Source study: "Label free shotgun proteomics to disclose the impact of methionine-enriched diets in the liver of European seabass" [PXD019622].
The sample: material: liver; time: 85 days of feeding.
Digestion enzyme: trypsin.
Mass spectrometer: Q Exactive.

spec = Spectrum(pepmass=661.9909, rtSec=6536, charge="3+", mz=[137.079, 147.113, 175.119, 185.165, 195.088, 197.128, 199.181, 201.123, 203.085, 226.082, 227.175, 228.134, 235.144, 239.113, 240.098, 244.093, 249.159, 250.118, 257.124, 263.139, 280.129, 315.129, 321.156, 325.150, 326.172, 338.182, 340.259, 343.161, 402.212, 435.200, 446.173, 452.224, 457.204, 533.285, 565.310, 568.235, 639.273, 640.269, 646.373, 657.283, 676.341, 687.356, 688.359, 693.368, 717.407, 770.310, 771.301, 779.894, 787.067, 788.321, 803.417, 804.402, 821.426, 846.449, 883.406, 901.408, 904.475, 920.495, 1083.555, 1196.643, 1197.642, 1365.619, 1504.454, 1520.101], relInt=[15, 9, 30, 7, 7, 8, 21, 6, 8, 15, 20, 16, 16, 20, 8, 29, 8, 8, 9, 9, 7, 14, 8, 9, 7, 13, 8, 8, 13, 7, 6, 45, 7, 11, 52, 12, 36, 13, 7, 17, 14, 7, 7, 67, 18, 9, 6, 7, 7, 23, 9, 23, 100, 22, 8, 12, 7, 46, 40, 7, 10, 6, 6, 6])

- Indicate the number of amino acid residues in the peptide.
  The peptide has 16 residues.

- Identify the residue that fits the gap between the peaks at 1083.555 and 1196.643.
  For a gap of 113.088, the match is leucine or isoleucine (L/I), with residue mass 113.084.

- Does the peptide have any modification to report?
  No.

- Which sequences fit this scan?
  #1 ENVDQAMIYVQQINYR (high)

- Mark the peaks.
  175.119 is y1 | 203.085 is int. AM | 226.082 is b2-H2O | 228.134 is int. VQ | 235.144 is int. YV-CO | 244.093 is b2 | 257.124 is int. QQ | 263.139 is int. YV | 315.129 is int. DQA | 321.156 is y2-NH3 | 325.150 is b3-H2O | 338.182 is y2 | 343.161 is b3 | 435.200 is y3-NH3 | 446.173 is int. DQAM | 452.224 is y3 | 457.204 is int. NVDQ | 565.310 is y4 | 568.235 is b5-H2O | 639.273 is b6-H2O | 657.283 is b6 | 676.341 is y5-NH3 | 693.368 is y5 | 770.310 is b7-H2O | 771.301 is b7-NH3 | 788.321 is b7 | 804.402 is y6-NH3 | 821.426 is y6 | 883.406 is b8-H2O | 901.408 is b8 | 920.495 is y7 | 1083.555 is y8 | 1196.643 is y9

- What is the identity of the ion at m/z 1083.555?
  At m/z 1083.555 the ion is y8, which denotes the last 8 residues (YVQQINYR), charge 1+.

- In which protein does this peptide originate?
  Inter-alpha-trypsin inhibitor heavy chain H3 (A0A8P4KAF5), residues 356 to 371 (not unique: other genes encoding it, 5).

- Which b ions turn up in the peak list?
  b2, b3, b6, b7 and b8.

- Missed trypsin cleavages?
  No missed sites.